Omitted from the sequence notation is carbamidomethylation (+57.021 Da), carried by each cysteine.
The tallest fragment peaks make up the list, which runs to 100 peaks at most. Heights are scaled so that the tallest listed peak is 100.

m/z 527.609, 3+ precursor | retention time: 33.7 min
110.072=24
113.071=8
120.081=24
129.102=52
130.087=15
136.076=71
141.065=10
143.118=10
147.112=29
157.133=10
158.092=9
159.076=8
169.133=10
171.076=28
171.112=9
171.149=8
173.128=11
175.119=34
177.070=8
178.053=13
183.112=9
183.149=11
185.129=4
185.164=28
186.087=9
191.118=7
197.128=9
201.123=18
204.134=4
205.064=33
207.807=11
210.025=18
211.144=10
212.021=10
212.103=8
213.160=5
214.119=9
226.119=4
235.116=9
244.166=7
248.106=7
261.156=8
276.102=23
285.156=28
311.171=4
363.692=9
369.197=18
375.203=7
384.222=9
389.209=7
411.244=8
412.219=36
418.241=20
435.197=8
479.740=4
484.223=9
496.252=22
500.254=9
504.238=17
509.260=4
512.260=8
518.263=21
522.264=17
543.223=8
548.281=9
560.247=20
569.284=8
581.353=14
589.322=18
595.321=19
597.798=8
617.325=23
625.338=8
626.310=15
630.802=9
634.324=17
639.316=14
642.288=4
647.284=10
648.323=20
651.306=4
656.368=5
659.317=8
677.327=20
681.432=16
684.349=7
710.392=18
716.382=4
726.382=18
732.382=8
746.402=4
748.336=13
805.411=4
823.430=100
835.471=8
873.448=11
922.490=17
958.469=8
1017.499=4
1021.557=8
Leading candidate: M(+15.99)GAVNAVVPHAELEK (99%)
Formula: C68H113N19O22S | Cleavages seen: 8 of 14 | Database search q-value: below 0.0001 | From protein: 1,4-dihydroxy-2-naphthoyl-CoA synthase (menB, A0A9R0U5Y4) | Residues the ladder does not order: M1-G2, V4-A6, A11-E14
Fragment ions: 110.072 immonium H | 129.102 y1-H2O | 130.087 y1-NH3 | 141.065 b2-CH4SO | 147.112 y1 | 177.070 a2 | 205.064 b2 | 212.103 b3-CH4SO | 248.106 a3 | 276.102 b3 | 285.156 int. AVN | 311.171 b4-CH4SO | 363.692 y6^2 | 384.222 int. VNAV | 412.219 y7^2 | 435.197 int. PHAE | 496.252 b6-CH4SO | 543.223 b6-NH3 | 548.281 int. PHAEL | 560.247 b6 | 589.322 y5 | 595.321 y11-NH3^2 | 642.288 b7-NH3 | 659.317 b7 | 677.327 int. PHAELE | 726.382 y6 | 805.411 y7-H2O | 823.430 y7 | 922.490 y8 | 1021.557 y9

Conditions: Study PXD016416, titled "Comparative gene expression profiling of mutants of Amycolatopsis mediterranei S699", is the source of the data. In terms of species, the sample is from Amycolatopsis mediterranei S699. Sample details: material: cells. Proteins were proteolysed with trypsin. Instrument | Q Exactive.